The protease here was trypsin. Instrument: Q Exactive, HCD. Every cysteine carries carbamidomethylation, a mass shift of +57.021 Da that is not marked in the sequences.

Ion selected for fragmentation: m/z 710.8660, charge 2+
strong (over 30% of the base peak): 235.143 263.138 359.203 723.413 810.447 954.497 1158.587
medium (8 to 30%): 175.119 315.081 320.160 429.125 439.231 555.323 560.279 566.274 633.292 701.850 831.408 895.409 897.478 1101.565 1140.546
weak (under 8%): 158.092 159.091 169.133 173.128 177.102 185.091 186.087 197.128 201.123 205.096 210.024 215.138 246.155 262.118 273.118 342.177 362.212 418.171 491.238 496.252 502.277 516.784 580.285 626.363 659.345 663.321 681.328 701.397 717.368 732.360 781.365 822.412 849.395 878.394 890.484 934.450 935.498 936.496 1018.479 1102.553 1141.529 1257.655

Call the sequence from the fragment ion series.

With m/z 710.8660 and charge 2+, the precursor has a neutral mass of 1419.717 Da.

y-ion ladder, read starting at the C-terminus, from H2O plus a proton (19.018):
y1 175.119: +156.101 = R
y3 359.203: +184.084 = a gap (could be P + S, in either order)
y5 555.323: +196.120 = a gap (could be P + V, in either order)
y6 626.363: +71.040 = A
y7 723.413: +97.050 = P
y8 810.447: +87.034 = S
y9 897.478: +87.031 = S
y10 954.497: +57.019 = G
y11 1101.565: +147.068 = F
y12 1158.587: +57.022 = G
y13 1257.655: +99.068 = V
Gap from the last y ion to MH+: 163.07 = Y

b ions in order from the N-terminus, measured from a proton (1.007):
b2 263.138: +262.131 = a gap (could be V + Y, in either order)
b3 320.160: +57.022 = G

These steps get as far as YVGFGSSPA[gap 196.120][gap 184.084]R, leaving the gaps open.

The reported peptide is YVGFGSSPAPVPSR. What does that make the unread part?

The gap of 196.120 is PV, calculated 196.121.
The gap of 184.084 is PS, calculated 184.085.
Its calculated mass is 1419.715 Da, and the precursor gives 1419.717.

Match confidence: 99%
Explained peaks:
* 1158.587 = y12
* 723.413 = y7
* 235.143 = a2
* 954.497 = y10
* 359.203 = y3
* 263.138 = b2
* 810.447 = y8
* 555.323 = y5
* 320.160 = b3
* 897.478 = y9
* 1101.565 = y11
* 175.119 = y1
* 701.850 = precursor-H2O++
* 205.096 = int(GF)
* 177.102 = int(GF-CO)
* 262.118 = int(GFG)
* 626.363 = y6
* 362.212 = y7++
* 936.496 = y10-H2O
* 1257.655 = y13
* 342.177 = y3-NH3
* 169.133 = int(PV-CO)
* 197.128 = int(PV)
* 158.092 = y1-NH3
* 185.091 = int(SP)